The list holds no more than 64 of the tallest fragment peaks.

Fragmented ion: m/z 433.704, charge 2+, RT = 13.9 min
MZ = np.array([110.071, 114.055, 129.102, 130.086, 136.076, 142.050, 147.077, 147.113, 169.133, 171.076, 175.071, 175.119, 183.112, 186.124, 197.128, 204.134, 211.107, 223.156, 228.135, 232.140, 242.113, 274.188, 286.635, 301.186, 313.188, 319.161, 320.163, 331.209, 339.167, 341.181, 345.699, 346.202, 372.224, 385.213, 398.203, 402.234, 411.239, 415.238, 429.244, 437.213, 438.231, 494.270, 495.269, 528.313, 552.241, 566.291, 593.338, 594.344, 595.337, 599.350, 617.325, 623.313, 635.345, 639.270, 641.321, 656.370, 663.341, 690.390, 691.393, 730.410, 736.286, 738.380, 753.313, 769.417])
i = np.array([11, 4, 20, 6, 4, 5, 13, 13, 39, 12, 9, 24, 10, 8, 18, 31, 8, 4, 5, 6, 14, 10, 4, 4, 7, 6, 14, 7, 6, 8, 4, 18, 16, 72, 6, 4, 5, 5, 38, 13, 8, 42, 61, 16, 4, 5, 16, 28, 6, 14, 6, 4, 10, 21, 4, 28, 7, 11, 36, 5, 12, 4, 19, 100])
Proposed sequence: LNSDFDR
P(correct): 90%
Modifications: none
Elemental formula: C36H55N11O14
Monoisotopic mass: 865.3930 Da
Intensity explained: 11%
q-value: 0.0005
Neutral mass: 865.393 Da
Residues whose order the peaks leave open: F5-D6
Ion assignments: 175.119 [y_1], 639.270 [y_5], 753.313 [y_6], 437.213 [y_3], 736.286 [y_6-17], 211.107 [b_2-17], 228.135 [b_2], 552.241 [y_4]
Further peaks fit a co-eluting peptide: SSPVYVGR [z=2] - 175.071 [b_2], 232.140 [y_2], 331.209 [y_3], 494.270 [y_4], 593.338 [y_5], 690.390 [y_6]

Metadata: Species sampled: Bos taurus. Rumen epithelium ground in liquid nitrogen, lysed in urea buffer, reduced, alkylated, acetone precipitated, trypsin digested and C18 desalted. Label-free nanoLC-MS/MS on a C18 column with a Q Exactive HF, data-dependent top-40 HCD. Protease: trypsin. The mass spectrometer used was Q Exactive HF, with HCD as the fragmentation method.